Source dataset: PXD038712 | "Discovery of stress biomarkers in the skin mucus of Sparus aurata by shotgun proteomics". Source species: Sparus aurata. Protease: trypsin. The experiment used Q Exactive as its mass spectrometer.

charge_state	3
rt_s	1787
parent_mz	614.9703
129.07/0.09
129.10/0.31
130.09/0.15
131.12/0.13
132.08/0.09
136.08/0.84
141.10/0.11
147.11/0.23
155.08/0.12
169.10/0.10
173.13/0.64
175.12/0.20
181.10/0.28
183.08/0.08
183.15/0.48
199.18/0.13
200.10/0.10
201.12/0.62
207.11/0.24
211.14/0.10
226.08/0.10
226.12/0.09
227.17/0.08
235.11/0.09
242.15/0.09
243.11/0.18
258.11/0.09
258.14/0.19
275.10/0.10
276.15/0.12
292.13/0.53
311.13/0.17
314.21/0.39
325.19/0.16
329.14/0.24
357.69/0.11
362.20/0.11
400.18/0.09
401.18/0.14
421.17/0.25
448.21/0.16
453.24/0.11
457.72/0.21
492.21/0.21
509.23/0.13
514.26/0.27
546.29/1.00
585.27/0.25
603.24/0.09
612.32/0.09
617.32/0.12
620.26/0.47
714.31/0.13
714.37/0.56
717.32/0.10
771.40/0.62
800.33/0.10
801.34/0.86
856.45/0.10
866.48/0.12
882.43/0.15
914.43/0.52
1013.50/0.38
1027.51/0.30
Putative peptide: YQEAQPINQGPAPSSQK
Confidence in the match: 99%
Other contenders: none
Modifications: none | Molecular formula: C79H123N23O28 | Monoisotopic mass: 1841.8908 Da | Explained intensity: 57% | Protein's organism: Sparus aurata | Observed mass: 1841.889 Da
Peak identities: 546.29 y5, 136.08 immonium Y, 771.40 y8, 714.37 y7, 292.13 b2, 183.15 PI-CO internal, 620.26 b5, 1013.50 y10, 129.10 y1-H2O, 421.17 b3, 329.14 QEA internal, 147.11 y1, 492.21 b4, 258.14 y2-NH3, 243.11 NQ internal, 311.13 QEA-H2O internal, 325.19 PIN internal, 882.43 y9-NH3, 130.09 y1-NH3, 617.32 y6, 155.08 GP internal, 141.10 PA-CO internal, 357.69 y7++, 362.20 y3, 453.24 QPIN internal, 200.10 AQ internal, 211.14 PI internal, 169.10 PA internal, 275.10 b2-NH3, 717.32 b6, 258.11 QE internal, 612.32 y12++, 603.24 b5-NH3, 400.18 PSSQ internal, 226.12 QP internal
Further peaks fit a co-eluting peptide: SIIISEHGTDR/2 at m/z 614.32, with 175.12 y1, 201.12 b2, 314.21 b3, 448.21 y4, 585.27 y5, 714.31 y6, 801.34 y7, 914.43 y8, 1027.51 y9